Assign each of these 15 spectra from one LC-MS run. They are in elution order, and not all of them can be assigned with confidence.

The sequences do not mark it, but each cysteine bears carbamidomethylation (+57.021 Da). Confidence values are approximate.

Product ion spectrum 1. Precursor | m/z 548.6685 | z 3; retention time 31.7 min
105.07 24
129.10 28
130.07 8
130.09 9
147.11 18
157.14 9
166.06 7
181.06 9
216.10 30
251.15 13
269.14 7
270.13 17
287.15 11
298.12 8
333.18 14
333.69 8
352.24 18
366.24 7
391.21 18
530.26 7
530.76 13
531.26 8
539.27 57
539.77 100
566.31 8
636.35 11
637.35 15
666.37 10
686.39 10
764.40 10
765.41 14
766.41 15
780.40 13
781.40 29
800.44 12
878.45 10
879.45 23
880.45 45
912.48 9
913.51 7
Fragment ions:
y1-H2O: 129.10
y1-NH3: 130.09
y1: 147.11
b2: 251.15
b7²⁺: 366.24
y7: 686.39
y8: 800.44
Leading candidate: IHGKPVVINGPTVANK 0.90
Calculated mass: 1642.9519 Da
Source protein: ABC transporter ATP-binding protein (RAK27_09340, A0AAW9K6I4)
Protein positions: 66-81

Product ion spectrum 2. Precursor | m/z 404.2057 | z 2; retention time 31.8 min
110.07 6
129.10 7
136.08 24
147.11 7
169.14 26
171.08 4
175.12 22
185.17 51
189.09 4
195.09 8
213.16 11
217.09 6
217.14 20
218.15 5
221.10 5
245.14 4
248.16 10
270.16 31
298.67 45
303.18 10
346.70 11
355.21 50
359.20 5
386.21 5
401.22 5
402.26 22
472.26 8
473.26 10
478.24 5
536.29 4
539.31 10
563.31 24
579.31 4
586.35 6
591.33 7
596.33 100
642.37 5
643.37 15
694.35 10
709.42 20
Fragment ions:
y1-H2O: 129.10
y1: 147.11
a2: 189.09
b2: 217.09
y2: 218.15
y4: 478.24
y5: 591.33
Leading candidate: TDLMEAK 0.90
Calculated mass: 806.3844 Da
Source protein: PF03932 family protein CutC (cutC, A0AAW9JT84)
Protein positions: 80-86

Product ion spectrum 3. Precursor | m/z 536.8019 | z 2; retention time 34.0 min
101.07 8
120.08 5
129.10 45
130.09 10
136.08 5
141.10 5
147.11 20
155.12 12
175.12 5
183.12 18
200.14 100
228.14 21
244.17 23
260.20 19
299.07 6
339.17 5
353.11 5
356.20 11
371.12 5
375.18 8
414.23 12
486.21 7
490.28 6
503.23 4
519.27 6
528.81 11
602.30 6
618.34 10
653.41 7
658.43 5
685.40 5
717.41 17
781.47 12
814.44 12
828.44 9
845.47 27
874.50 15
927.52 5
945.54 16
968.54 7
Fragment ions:
imm Q: 101.07
y1-H2O: 129.10
y1-NH3: 130.09
y1: 147.11
a2: 200.14
b2: 228.14
y2: 244.17
b3-NH3: 339.17
b3: 356.20
internal VQM[+15.9949]: 375.18
y4: 490.28
internal QVQM[+15.9949]: 503.23
y5: 618.34
y6-CH4SO: 653.41
y6: 717.41
y7-CH4SO: 781.47
y7-NH3: 828.44
y7: 845.47
Leading candidate: NIQVQM[+15.9949]VPK 0.99
Calculated mass: 1071.5747 Da
Source protein: 23S rRNA (Guanosine(2251)-2'-O)-methyltransferase RlmB (rlmB, A0AAW9K8E5)
Protein positions: 54-62

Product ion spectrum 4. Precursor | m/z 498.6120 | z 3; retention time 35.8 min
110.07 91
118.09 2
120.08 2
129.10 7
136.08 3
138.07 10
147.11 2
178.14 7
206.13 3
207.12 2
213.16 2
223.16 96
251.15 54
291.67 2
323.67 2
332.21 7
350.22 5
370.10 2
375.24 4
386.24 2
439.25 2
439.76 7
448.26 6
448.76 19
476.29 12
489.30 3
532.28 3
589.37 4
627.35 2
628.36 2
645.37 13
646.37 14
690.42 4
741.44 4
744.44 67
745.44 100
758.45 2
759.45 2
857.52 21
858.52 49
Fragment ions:
b6²⁺: 323.67
y3: 375.24
y4: 476.29
y5: 589.37
y6: 690.42
y7-H2O: 759.45
Leading candidate: IKDAAM[+15.9949]ASTITLSR 0.90
Calculated mass: 1492.7919 Da
Source protein: Aldo/keto reductase (RAK27_00515, A0AAW9JP74)
Protein positions: 277-290
Probable co-eluting peptide: HIVIREEV/2 at m/z 497.79, with y1 118.09, b2 251.15, b3 350.22, y4 532.28, y5 645.37, y6 744.44, y7 857.52

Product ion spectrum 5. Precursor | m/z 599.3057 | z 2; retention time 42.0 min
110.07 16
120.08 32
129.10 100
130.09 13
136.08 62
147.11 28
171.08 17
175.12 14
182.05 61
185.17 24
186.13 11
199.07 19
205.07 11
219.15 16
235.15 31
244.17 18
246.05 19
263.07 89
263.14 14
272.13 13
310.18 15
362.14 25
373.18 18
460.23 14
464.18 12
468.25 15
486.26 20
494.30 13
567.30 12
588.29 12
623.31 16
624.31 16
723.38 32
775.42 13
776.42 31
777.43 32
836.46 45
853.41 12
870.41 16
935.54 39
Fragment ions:
y1-H2O: 129.10
y1-NH3: 130.09
imm Y: 136.08
y1: 147.11
b2-CH4SO: 199.07
b2: 263.07
b3: 362.14
internal NDYA: 464.18
y4: 494.30
precursor-CH4SO²⁺: 567.30
y6: 723.38
y7: 836.46
y8: 935.54
Leading candidate: DM[+15.9949]VINDYAIK 0.99
Calculated mass: 1196.5747 Da
Source protein: Tyrosine-protein phosphatase (RAK27_10995, A0AAW9K7F6)
Protein positions: 115-124

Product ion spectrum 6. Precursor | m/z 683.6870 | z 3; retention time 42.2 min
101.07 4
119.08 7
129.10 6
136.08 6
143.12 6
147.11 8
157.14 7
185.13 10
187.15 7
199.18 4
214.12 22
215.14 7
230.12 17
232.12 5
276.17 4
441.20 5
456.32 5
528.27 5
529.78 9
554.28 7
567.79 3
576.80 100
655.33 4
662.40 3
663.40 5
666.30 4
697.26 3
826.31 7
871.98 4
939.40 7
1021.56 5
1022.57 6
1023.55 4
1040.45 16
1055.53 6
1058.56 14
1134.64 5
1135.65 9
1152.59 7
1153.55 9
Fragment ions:
imm Y: 136.08
y1: 147.11
a2: 157.14
b2: 185.13
y9²⁺: 529.78
y9: 1058.56
Leading candidate: IAEAQDYSLPESEAELRK 0.60

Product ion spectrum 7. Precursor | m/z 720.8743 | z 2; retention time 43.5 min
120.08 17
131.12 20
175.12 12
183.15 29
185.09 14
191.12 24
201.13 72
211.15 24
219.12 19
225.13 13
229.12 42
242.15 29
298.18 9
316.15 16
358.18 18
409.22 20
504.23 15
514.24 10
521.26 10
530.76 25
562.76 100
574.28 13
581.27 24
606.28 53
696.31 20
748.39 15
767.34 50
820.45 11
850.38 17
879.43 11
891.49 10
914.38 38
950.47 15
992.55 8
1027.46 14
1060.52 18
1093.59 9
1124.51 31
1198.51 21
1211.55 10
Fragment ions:
imm F: 120.08
a2: 191.12
b2: 219.12
y5: 521.26
y8: 820.45
y9: 891.49
y10: 992.55
y11: 1093.59
Leading candidate: AFETTASLVGSTEK 0.90
Calculated mass: 1439.7144 Da
Source protein: DUF1831 domain-containing protein (RAK27_16450, A0AAW9K347)
Protein positions: 2-15
Probable co-eluting peptide: DISPLM[+15.9949]ADGDAYR/2 at m/z 720.34, with y1 175.12, b2 229.12, b3 316.15, y3 409.22, y5 581.27, y6 696.31, y7 767.34, y8 914.38, y9 1027.46, y10 1124.51, y11 1211.55

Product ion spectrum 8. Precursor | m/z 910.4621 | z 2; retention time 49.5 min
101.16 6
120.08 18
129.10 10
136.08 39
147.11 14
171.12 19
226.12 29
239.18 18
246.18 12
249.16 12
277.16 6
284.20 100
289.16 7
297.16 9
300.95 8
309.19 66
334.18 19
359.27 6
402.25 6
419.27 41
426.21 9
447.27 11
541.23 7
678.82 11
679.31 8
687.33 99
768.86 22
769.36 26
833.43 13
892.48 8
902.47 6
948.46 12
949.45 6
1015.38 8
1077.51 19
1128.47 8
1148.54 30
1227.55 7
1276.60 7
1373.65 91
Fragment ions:
y1-H2O: 129.10
imm Y: 136.08
y1: 147.11
b2: 171.12
internal PQ: 226.12
y2: 246.18
internal LY-CO: 249.16
internal LY: 277.16
b3: 284.20
internal PQA: 297.16
internal GLY: 334.18
y3: 359.27
a4: 419.27
b4: 447.27
internal PQAED: 541.23
y12-NH3²⁺: 678.82
y12²⁺: 687.33
y13²⁺: 768.86
y13²⁺ M+1: 769.36
y7: 833.43
y8: 948.46
y9: 1077.51
y10: 1148.54
y11: 1276.60
y12: 1373.65
Leading candidate: IGLYPQAEDCANEIVK 0.99
Calculated mass: 1818.8822 Da
Source protein: Alpha/beta hydrolase (RAK27_10105, A0AAW9JUR9)
Protein positions: 351-366

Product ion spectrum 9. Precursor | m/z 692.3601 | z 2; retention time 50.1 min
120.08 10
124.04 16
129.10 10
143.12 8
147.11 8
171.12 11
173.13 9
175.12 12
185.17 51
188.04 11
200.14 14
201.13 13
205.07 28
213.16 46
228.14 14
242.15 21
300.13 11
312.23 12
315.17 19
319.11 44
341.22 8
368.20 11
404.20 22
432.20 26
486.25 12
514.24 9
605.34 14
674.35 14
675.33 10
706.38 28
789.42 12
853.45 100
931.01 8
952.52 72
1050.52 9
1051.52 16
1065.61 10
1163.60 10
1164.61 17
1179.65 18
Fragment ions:
imm F: 120.08
y1: 175.12
internal LV-CO: 185.17
internal NL-CO: 200.14
b2: 205.07
internal LV: 213.16
internal NL: 228.14
b3: 319.11
b4-CH4SO: 368.20
a4: 404.20
b4: 432.20
b5-NH3: 514.24
y5: 605.34
y6: 706.38
y7: 853.45
y8: 952.52
y9: 1065.61
y10: 1179.65
Leading candidate: GM[+15.9949]NLVFTSELTR 0.99
Calculated mass: 1382.6864 Da
Source protein: Uncharacterized protein (RAK27_13545, A0AAW9K8W5)
Protein positions: 211-222

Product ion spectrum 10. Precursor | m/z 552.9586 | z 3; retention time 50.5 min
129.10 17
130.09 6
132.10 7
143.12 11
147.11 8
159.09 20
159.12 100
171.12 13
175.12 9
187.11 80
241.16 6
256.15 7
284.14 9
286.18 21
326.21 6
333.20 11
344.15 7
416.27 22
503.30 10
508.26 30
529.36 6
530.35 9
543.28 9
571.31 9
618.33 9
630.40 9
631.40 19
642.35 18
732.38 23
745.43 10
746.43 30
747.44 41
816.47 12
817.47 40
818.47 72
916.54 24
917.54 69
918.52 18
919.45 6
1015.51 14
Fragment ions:
y1-H2O: 129.10
y1-NH3: 130.09
y1: 147.11
imm W: 159.09
y2: 333.20
y4: 503.30
y8²⁺: 508.26
b5: 571.31
y5: 618.33
b6: 642.35
y6: 732.38
y8: 1015.51
Leading candidate: VKDEVAPWNDGLWK 0.99
Calculated mass: 1655.8308 Da
Source protein: GNAT family N-acetyltransferase (RAK27_01375, A0AAW9JYM9)
Protein positions: 308-321

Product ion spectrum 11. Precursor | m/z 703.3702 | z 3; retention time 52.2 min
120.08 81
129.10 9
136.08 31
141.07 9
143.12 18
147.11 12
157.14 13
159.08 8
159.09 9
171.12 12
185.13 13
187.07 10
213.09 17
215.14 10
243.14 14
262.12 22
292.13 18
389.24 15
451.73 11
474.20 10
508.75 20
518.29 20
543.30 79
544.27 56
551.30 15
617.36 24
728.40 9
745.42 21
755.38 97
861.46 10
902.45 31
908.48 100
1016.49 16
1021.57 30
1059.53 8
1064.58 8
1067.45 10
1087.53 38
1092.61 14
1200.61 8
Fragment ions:
imm F: 120.08
y1-H2O: 129.10
imm Y: 136.08
internal AV-CO: 143.12
y1: 147.11
internal AI-CO: 157.14
internal AV: 171.12
internal AI: 185.13
internal DP: 213.09
internal EL-CO: 215.14
internal EL: 243.14
internal FN: 262.12
internal YQ: 292.13
y3: 389.24
b8²⁺: 451.73
internal PDFN: 474.20
b9²⁺: 508.75
y4: 518.29
b5: 543.30
b10²⁺: 544.27
y5: 617.36
y6-NH3: 728.40
y6: 745.42
b7: 755.38
b8: 902.45
y7: 908.48
b9: 1016.49
y8: 1021.57
a10: 1059.53
b10: 1087.53
y9: 1092.61
b11: 1200.61
Leading candidate: RAVTDPDFNAIYQVELEK 0.99
Calculated mass: 2107.0586 Da
Source protein: Thymidylate synthase (thyA, A0AAW9JVE3)
Protein positions: 106-123

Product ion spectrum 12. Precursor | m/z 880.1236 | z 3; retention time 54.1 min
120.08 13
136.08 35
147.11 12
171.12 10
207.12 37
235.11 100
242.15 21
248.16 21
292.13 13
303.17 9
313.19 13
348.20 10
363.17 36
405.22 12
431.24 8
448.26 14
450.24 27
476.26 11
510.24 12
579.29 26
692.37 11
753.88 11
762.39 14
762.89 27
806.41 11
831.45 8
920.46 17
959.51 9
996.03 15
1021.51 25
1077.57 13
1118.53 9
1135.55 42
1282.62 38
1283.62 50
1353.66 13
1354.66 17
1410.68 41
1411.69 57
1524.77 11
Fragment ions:
imm Y: 136.08
y15²⁺: 831.45
y18²⁺: 996.03
y19²⁺: 1077.57
y23-NH3²⁺: 1282.62
Leading candidate: GGLEQYDTITEIDGQKITDSVSLR 0.60

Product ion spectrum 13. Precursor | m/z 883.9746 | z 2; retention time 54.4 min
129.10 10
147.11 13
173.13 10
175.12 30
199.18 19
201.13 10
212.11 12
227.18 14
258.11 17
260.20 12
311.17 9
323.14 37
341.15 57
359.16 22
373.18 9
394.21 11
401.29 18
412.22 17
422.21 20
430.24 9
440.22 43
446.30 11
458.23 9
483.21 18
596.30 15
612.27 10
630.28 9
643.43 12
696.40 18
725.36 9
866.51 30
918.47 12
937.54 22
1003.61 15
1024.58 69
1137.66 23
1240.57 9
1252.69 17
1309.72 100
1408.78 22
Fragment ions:
y1-H2O: 129.10
y1: 147.11
internal TV-CO: 173.13
internal TV: 201.13
b3: 258.11
y2: 260.20
b4-H2O: 341.15
b4: 359.16
internal TVGD: 373.18
a5: 430.24
b5-H2O: 440.22
y4: 446.30
b5: 458.23
b7-H2O: 612.27
b7: 630.28
y6: 696.40
b8-H2O: 725.36
y8: 866.51
y9: 937.54
y10: 1024.58
y11: 1137.66
y12: 1252.69
y13: 1309.72
y14: 1408.78
Leading candidate: EGATVGDISAGLSYSVIK 0.99
Calculated mass: 1765.9098 Da
Source protein: Acyl-CoA dehydratase activase-related protein (RAK27_08975, A0AAW9JT65)
Protein positions: 499-516

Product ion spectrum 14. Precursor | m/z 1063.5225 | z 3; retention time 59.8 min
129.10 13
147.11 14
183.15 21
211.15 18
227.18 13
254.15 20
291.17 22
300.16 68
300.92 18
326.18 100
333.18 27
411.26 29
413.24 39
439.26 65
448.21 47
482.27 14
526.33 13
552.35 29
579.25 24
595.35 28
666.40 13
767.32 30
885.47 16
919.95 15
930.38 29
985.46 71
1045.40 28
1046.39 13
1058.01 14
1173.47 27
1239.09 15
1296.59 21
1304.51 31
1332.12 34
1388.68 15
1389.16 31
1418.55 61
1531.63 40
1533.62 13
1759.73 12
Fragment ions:
b3: 300.16
b4: 413.24
b5: 526.33
y16²⁺: 919.95
y21²⁺: 1239.09
y22²⁺: 1296.59
y23²⁺: 1332.12
Leading candidate: ADLLLADTNFFEGMENHQVHMTSLEVAR 0.60

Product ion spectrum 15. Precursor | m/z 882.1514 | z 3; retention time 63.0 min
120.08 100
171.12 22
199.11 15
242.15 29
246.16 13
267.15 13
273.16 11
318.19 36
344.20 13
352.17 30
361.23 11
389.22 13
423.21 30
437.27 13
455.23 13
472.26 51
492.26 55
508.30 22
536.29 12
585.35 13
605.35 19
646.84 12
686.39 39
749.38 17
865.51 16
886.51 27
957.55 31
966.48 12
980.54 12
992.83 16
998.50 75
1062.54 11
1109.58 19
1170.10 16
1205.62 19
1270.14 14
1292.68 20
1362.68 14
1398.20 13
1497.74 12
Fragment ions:
b2: 242.15
y2: 246.16
y4-NH3: 455.23
y4: 472.26
y5: 585.35
y6: 686.39
y8: 886.51
y9: 957.55
Leading candidate: IQVEYYGAPTPLNQLASITIPEAR 0.90
Calculated mass: 2643.3908 Da
Source protein: Ribosome-recycling factor (frr, A0AAW9K1A7)
Protein positions: 40-63

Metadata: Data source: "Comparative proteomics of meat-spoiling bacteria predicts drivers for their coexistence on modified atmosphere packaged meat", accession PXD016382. Sample details: material: bacterial cells; medium: meat simulation medium; time: exponential growth phase. Proteolytic enzyme: trypsin. Peptides were fragmented with HCD and the spectra were recorded on Q Exactive HF-X.